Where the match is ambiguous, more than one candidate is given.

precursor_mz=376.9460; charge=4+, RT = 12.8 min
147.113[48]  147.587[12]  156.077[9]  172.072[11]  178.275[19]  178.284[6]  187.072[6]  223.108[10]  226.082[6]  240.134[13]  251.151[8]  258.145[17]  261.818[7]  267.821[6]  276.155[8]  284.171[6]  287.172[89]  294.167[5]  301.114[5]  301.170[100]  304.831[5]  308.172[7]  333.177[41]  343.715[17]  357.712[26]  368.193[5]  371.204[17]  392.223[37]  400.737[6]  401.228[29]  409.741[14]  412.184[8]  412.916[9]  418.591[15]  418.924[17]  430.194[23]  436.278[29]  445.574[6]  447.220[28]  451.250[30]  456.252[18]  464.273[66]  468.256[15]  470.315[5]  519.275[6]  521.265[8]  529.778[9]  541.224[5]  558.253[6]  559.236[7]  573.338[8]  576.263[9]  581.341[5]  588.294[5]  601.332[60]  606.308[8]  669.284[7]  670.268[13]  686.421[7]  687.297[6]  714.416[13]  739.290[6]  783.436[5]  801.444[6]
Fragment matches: y_1+ 147.113 | y_2+ 276.155 | y_3+ 333.177 | y_4+ 447.220 | y_5+ 576.263 | y_11++ 606.308 | b_2+ 294.167 | b_2++ 147.587 | b_4+ 464.273 | b_5+ 601.332 | b_5++ 301.170 | b_6+ 714.416 | b_6++ 357.712 | b_7+ 801.444 | b_7++ 401.228 | b_7+++ 267.821 | b_9++ 529.778 | y_2-H2O+ 258.145 | y_4-NH3+ 430.194 | y_5-H2O+ 558.253 | y_5-NH3+ 559.236 | y_6-NH3+ 687.297 | b_7-H2O+ 783.436 | b_7-H2O++ 392.223 | b_8-H2O++ 456.252 | b_9-NH3++ 521.265 | a_4+ 436.278 | a_5+ 573.338 | a_6+ 686.421 | int. NG 172.072 | int. GE 187.072 | int. LH 251.151 | int. ENG 301.114 | int. HGL 308.172
Best hit: RHGLHLSQENGEK
Posterior probability: 99%
Molecular formula: C62H101N23O21; Calculated mass: 1503.7542 Da; Share of listed intensity explained: 64%; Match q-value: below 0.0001; Protein match: DEP domain-containing protein 1A (DEPDC1, Q5TB30); Protein positions: 150-162; Taxon: Homo sapiens; Observed mass: 1503.755 Da

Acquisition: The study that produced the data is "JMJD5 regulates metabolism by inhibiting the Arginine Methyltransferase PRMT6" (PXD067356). Organisms in this study: Homo sapiens and Mus musculus. Experimental condition: genotype: JMJD5 catalytically dead mutant. The proteins underwent trypsin digestion. Spectra from Orbitrap Fusion Lumos, fragmentation method HCD.